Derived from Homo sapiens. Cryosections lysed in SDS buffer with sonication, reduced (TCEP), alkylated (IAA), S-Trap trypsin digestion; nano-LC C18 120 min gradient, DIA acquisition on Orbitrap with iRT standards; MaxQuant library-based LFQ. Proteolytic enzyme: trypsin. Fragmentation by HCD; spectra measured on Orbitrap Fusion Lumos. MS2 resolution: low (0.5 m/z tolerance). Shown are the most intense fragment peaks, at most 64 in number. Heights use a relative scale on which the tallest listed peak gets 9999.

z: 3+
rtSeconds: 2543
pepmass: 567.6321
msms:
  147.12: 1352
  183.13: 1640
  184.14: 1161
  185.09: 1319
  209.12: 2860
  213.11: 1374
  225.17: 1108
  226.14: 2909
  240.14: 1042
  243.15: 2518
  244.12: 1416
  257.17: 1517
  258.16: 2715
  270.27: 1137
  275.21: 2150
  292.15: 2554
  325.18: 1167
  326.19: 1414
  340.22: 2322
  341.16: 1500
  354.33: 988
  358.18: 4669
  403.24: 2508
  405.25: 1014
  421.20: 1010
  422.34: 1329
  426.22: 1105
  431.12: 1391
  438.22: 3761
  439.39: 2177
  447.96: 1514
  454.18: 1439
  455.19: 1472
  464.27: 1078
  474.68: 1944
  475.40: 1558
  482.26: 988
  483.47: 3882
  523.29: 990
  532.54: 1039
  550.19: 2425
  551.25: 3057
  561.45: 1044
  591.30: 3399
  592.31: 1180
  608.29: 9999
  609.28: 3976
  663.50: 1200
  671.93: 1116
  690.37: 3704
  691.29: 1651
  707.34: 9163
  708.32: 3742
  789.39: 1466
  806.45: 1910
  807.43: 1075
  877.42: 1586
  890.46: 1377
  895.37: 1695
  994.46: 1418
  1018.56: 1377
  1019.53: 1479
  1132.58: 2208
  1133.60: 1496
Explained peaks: 147.12 y1; 275.21 y2; 438.22 y3; 551.25 y4; 608.29 y5; 707.34 y6; 354.33 y6 2+; 806.45 y7; 454.18 y8 2+; 243.15 b2; 358.18 b3; 455.19 b4; 895.37 b8; 994.46 b9; 257.17 y2-H2O; 258.16 y2-NH3; 421.20 y3-NH3; 591.30 y5-NH3; 690.37 y6-NH3; 789.39 y7-NH3; 890.46 y8-NH3; 1018.56 y9-H2O; 1019.53 y9-NH3; 877.42 b8-H2O; 1132.58 b11-H2O; 592.31 y5-NH3 iso1; 609.28 y5 iso1; 691.29 y6-NH3 iso1; 708.32 y6 iso1; 807.43 y7 iso1
Top hit: NKDPLN[-17.0265]ETVVGLYQK
Confidence: moderate, 70%
Measured neutral mass: 1699.874 Da